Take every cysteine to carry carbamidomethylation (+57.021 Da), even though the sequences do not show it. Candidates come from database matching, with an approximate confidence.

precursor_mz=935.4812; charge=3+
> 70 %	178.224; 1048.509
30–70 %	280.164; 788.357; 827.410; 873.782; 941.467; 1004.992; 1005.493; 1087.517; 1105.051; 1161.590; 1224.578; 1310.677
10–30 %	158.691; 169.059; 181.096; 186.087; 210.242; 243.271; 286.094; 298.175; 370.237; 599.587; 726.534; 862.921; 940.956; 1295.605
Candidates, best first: {"GQPTVLISGAGVAGTSLAHWLTEYGYR": "strong, 90%"}
Mods: none; Chemical formula: C127H194N34O38; Calculated monoisotopic mass: 2803.4293 Da; Precursor mass error: -2.7 ppm; Cleavages seen: 12 of 26; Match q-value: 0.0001; Protein match: Monooxygenase FAD-binding protein (MSMEI_2965, I7GAC0); Organism: Mycolicibacterium smegmatis; Order taken from the database: G1-Q2, P3-V5, G9-A10, G11-V12, G14-L17, W20-L21, T22-R27
Fragment ions: 169.059 (b2-NH3), 186.087 (b2), 280.164 (int(PTV-H2O)), 298.175 (int(PTV)), 788.357 (y6), 827.410 (y14++), 862.921 (y15++), 873.782 (y25+++), 940.956 (y17++), 1004.992 (y19++), 1005.493 (y19++ 13C), 1048.509 (y20++), 1087.517 (y8), 1105.051 (y21++), 1161.590 (y22++), 1224.578 (y9), 1295.605 (y10)

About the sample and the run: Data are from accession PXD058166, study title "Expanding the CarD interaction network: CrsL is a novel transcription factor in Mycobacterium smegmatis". Organism: Mycolicibacterium smegmatis. Recorded for this sample: material: cells; genotype: ApeB-FLAG; treatment: anhydrotetracycline induction; dose: 10 ng/mL anhydrotetracycline; time: stationary phase (24 h); medium: Middlebrook 7H9 with 0.2% glycerol and 0.05% Tween 80; extract: anti-FLAG immunoprecipitation eluate. Digestion: trypsin. Spectra were acquired by HCD fragmentation; the instrument was Orbitrap Fusion Lumos.